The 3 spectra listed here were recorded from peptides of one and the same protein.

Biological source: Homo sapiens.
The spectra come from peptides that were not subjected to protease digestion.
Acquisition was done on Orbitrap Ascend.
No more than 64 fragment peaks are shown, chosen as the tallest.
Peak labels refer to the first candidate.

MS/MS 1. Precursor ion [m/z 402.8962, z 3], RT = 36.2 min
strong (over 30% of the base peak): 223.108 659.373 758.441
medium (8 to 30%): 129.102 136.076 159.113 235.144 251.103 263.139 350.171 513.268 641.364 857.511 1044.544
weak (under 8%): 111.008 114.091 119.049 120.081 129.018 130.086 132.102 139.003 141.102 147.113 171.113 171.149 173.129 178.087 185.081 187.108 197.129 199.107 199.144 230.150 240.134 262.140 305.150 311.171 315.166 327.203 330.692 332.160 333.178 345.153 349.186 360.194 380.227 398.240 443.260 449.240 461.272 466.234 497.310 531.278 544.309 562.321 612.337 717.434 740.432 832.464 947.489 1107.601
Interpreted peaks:
* 147.11 = y1
* 262.14 = y2
* 333.18 = y3
* 461.27 = y4
* 562.32 = y5
* 659.37 = y6
* 758.44 = y7
* 857.51 = y8
* 1107.60 = y10
* 187.11 = b2
* 350.17 = b3
* 449.24 = b4
* 129.10 = y1-18
* 130.09 = y1-17
* 315.17 = y3-18
* 443.26 = y4-18
* 544.31 = y5-18
* 641.36 = y6-18
* 740.43 = y7-18
* 332.16 = b3-18
* 159.11 = a2
* 171.11 = internal PT-28
* 171.15 = internal VV-28
* 197.13 = internal VP
* 199.11 = internal PT
* 199.14 = internal VV
* 223.11 = internal SY-28
* 230.15 = internal TK
* 235.14 = internal YV-28
* 251.10 = internal SY
* 263.14 = internal YV
* 327.20 = internal PTK
* 398.24 = internal PTKA
* 513.27 = internal PTKAD
* 136.08 = imm Y
Suggested sequence: VSYVVPTKADK (confidence 0.99)
Looks chimeric with: YPDDRTARTL/3 at m/z 403.21, with y1 132.10, y6 717.43, y7 832.46, y8 947.49, y9 1044.54

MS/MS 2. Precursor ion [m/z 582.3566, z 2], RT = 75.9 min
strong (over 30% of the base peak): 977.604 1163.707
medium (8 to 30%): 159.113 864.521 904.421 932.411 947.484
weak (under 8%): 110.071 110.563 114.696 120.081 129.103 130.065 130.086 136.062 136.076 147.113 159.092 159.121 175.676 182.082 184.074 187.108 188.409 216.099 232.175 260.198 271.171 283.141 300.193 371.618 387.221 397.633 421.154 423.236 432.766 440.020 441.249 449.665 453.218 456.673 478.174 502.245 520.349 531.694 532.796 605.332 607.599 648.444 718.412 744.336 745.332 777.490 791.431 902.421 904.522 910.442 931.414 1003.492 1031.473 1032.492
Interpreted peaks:
* 147.11 = y1
* 260.20 = y2
* 520.35 = y4
* 648.44 = y5
* 777.49 = y6
* 864.52 = y7
* 432.77 = y7^2
* 977.60 = y8
* 187.11 = b2
* 300.19 = b3
* 387.22 = b4
* 791.43 = b7
* 904.52 = b8
* 129.10 = y1-18
* 130.09 = y1-17
* 159.11 = a2
* 1163.71 = parent
* 120.08 = imm F
Suggested sequence: SVLSEKFILK (confidence 0.99)

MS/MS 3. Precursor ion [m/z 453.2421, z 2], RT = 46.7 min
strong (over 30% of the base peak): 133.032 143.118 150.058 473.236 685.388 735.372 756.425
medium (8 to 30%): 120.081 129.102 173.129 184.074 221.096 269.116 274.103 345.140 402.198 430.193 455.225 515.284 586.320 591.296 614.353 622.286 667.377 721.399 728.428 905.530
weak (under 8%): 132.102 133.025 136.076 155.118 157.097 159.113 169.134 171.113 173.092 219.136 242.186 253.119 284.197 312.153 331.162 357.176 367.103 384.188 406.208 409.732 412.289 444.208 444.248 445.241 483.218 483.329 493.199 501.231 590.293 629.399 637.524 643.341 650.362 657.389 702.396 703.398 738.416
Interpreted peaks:
* 150.06 = y1
* 221.10 = y2
* 622.29 = y6
* 735.37 = y7
* 171.11 = b2
* 284.20 = b3
* 412.29 = b4
* 614.35 = b6
* 685.39 = b7
* 756.43 = b8
* 667.38 = b7-18
* 738.42 = b8-18
* 143.12 = a2
* 657.39 = a7
* 728.43 = a8
* 242.19 = internal IK
* 274.10 = internal SDA
* 331.16 = internal KSD
* 345.14 = internal SDAA
* 402.20 = internal KSDA
* 444.25 = internal IKSD
Suggested sequence: GLIKSDAAM (confidence 0.99)

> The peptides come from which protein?
Mast/stem cell growth factor receptor Kit (KIT, P10721).

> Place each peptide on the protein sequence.
SVLSEKFILK (194-203), GLIKSDAAM (610-618), VSYVVPTKADK (728-738).

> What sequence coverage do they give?
30/976 residues (3%).